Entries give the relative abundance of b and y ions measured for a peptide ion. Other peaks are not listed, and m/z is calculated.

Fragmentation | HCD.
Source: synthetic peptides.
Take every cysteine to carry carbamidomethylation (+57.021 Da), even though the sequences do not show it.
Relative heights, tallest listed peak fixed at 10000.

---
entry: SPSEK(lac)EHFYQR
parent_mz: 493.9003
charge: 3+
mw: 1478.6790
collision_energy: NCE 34
peak_list:
  175.119: 4551  # y1
  185.092: 2429  # b2
  272.124: 307  # b3
  301.145: 1154  # b5^2
  303.178: 1064  # y2
  375.688: 1464  # y5^2
  440.209: 524  # y6^2
  466.241: 3472  # y3
  540.267: 3196  # y7^2
  604.788: 2037  # y8^2
  613.309: 5454  # y4
  648.304: 10000  # y9^2
  653.291: 1019  # b10^2
  696.831: 964  # y10^2
  750.368: 4670  # y5
  879.411: 3669  # y6
  1079.527: 1655  # y7
  1295.601: 400  # y9

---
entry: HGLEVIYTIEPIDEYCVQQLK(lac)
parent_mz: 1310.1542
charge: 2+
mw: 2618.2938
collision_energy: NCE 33
peak_list:
  110.071: 5044  # Imm-H
  195.088: 4751  # b2
  308.172: 3354  # b3
  437.214: 10000  # b4
  536.283: 9985  # b5
  649.367: 8071  # b6
  812.430: 4285  # b7

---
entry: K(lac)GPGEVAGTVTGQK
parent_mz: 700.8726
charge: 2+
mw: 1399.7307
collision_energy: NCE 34
peak_list:
  147.113: 9688  # y1
  258.145: 7202  # b2
  332.193: 2593  # y3
  355.198: 2654  # b3
  433.241: 5391  # y4
  532.309: 2673  # y5
  572.304: 5728  # y12^2
  640.330: 1974  # b6
  690.378: 9307  # y7
  761.415: 10000  # y8
  860.484: 8203  # y9
  989.526: 3484  # y10
  1046.548: 5830  # y11
  1126.574: 1780  # b12
  1143.600: 6816  # y12
  1200.622: 3958  # y13

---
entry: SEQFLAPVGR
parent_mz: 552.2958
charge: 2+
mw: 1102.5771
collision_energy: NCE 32
peak_list:
  175.119: 2500  # y1
  217.082: 3501  # b2
  232.140: 600  # y2
  345.140: 4500  # b3
  428.262: 9199  # y4
  492.209: 1200  # b4
  499.299: 10000  # y5
  605.293: 200  # b5
  612.383: 8501  # y6
  676.330: 600  # b6
  759.451: 7598  # y7
  887.510: 2400  # y8

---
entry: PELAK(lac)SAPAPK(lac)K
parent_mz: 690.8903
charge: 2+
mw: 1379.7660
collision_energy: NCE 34
peak_list:
  147.113: 991  # y1
  227.103: 6333  # b2
  340.187: 3594  # b3
  347.229: 1100  # y2
  385.208: 101  # b7^2
  411.224: 1763  # b4
  433.735: 46  # b8^2
  444.282: 10000  # y3
  469.253: 40  # b9^2
  485.782: 95  # y8^2
  515.319: 656  # y4
  577.843: 75  # y10^2
  611.340: 1005  # b5
  612.372: 5244  # y5
  683.409: 1897  # y6
  698.372: 435  # b6
  769.409: 713  # b7
  770.441: 4321  # y7
  866.462: 153  # b8
  937.499: 526  # b9
  970.557: 2700  # y8
  1034.552: 45  # b10
  1041.594: 3052  # y9
  1154.678: 2698  # y10
  1234.668: 64  # b11
  1283.721: 861  # y11

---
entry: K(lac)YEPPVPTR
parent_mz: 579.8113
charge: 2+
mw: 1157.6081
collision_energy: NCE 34
peak_list:
  175.119: 652  # y1
  285.174: 333  # y5^2
  333.700: 1179  # y6^2
  364.187: 1970  # b2
  373.219: 1854  # y3
  472.288: 213  # y4
  493.229: 2391  # b3
  569.341: 1560  # y5
  666.393: 10000  # y6
  795.436: 2490  # y7
  958.499: 1126  # y8

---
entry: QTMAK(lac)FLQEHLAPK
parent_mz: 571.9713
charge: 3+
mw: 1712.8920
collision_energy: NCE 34
peak_list:
  147.113: 2769  # y1
  230.114: 1300  # b2
  244.166: 10000  # y2
  283.176: 362  # y5^2
  315.203: 4155  # y3
  411.727: 337  # y7^2
  428.287: 1425  # y4
  432.191: 590  # b4
  468.269: 1962  # y8^2
  541.803: 2551  # y9^2
  565.346: 2781  # y5
  632.307: 289  # b5
  641.861: 2150  # y10^2
  677.380: 1142  # y11^2
  694.388: 3582  # y6
  742.900: 392  # y12^2
  822.447: 5210  # y7
  892.460: 618  # b7
  935.531: 5317  # y8
  1082.599: 4668  # y9
  1282.715: 517  # y10
  1353.753: 349  # y11

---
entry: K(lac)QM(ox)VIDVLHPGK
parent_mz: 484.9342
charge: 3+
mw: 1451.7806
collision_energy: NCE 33
peak_list:
  147.113: 1339  # y1
  204.134: 1730  # y2
  219.627: 621  # y4^2
  238.612: 567  # b3^2
  276.169: 630  # y5^2
  301.187: 10000  # y3
  325.703: 537  # y6^2
  329.182: 4778  # b2
  344.689: 176  # b5^2
  383.216: 232  # y7^2
  438.246: 2559  # y4
  439.758: 195  # y8^2
  476.217: 6870  # b3
  489.293: 116  # y9^2
  551.330: 2214  # y5
  575.286: 5786  # b4
  650.398: 1724  # y6
  688.370: 538  # b5
  765.425: 5205  # y7
  803.397: 1632  # b6
  878.509: 1189  # y8
  902.465: 334  # b7
  977.578: 200  # y9

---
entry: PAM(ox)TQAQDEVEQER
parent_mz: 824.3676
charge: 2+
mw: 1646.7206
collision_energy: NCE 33
peak_list:
  169.097: 3420  # b2
  175.119: 4221  # y1
  304.162: 536  # y2
  316.133: 3564  # b3
  417.180: 1350  # b4
  432.220: 1935  # y3
  545.239: 1420  # b5
  561.263: 2039  # y4
  616.276: 425  # b6
  616.281: 425  # y10^2
  660.331: 1713  # y5
  740.323: 399  # y12^2
  744.334: 840  # b7
  789.374: 2681  # y6
  904.401: 3701  # y7
  1032.459: 5337  # y8
  1087.472: 458  # b10
  1103.496: 10000  # y9
  1231.555: 4282  # y10
  1332.603: 6519  # y11
  1479.638: 687  # y12